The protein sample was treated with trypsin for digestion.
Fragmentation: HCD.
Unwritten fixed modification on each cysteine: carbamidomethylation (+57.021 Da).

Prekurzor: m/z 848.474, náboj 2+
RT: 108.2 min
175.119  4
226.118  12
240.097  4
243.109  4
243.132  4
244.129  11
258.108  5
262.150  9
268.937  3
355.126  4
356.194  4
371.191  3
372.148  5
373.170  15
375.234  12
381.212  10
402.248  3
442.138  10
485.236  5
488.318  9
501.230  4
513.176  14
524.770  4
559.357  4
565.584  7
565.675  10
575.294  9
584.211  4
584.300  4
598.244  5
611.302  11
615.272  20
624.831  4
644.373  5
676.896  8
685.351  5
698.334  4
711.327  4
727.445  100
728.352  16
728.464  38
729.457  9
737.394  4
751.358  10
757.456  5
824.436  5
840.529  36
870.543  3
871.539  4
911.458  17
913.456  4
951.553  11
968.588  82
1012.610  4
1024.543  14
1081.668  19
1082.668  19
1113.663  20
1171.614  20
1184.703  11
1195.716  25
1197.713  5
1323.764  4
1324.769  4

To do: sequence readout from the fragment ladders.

With m/z 848.474 and charge 2+, the precursor has a neutral mass of 1694.933 Da.

Here is the y series, read from the C-terminus and starting from water plus a proton (19.018):
y1 175.119: +156.101 = R
y2 262.150: +87.031 = S
y3 375.234: +113.084 = L/I
y4 488.318: +113.084 = L/I
y5 559.357: +71.039 = A
y7 727.445: +168.088 = a gap, perhaps A + P
y8 840.529: +113.084 = L/I
y9 968.588: +128.059 = Q
y10 1081.668: +113.080 = L/I
y11 1195.716: +114.048 = N
y12 1323.764: +128.048 = Q
From the last y ion up to MH+: 372.18 = maybe W + W

Beginning at a proton (1.007), read the b ions from the N-terminus:
b2 244.129: +243.122 = a gap, perhaps D + K, or R + S
b3 373.170: +129.041 = E
b4 501.230: +128.060 = Q
b5 615.272: +114.042 = N
b6 728.352: +113.080 = L/I

Result: [243.122 Da]EQNLQL[168.088 Da]ALLSR, incomplete where a mass is shown. L stands for leucine or isoleucine, which have the same mass.

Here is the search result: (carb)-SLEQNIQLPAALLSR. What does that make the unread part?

The gap of 243.122 is (carb)-SL, calculated 243.122.
The gap of 168.088 is PA, calculated 168.090.
Calculated mass 1694.932 Da; observed 1694.933 Da.

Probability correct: 99%
Interpreted peaks: {"y7": 727.445, "y9": 968.588, "y8": 840.529, "y11": 1195.716, "b5": 615.272, "y10 M+1": 1082.668, "y10": 1081.668, "b6": 728.352, "b3": 373.170, "y3": 375.234, "b2-H2O": 226.118, "y9-NH3": 951.553, "b2": 244.129, "y2": 262.150, "y4": 488.318, "b5-NH3": 598.244, "EQN internal": 372.148, "LEQN internal": 485.236, "EQ internal": 258.108, "b6-NH3": 711.327, "QN internal": 243.109, "y5": 559.357, "EQ-H2O internal": 240.097, "y12 M+1": 1324.769, "y12": 1323.764, "LE internal": 243.132, "b4": 501.230, "QNI internal": 356.194, "y1": 175.119, "LEQ internal": 371.191}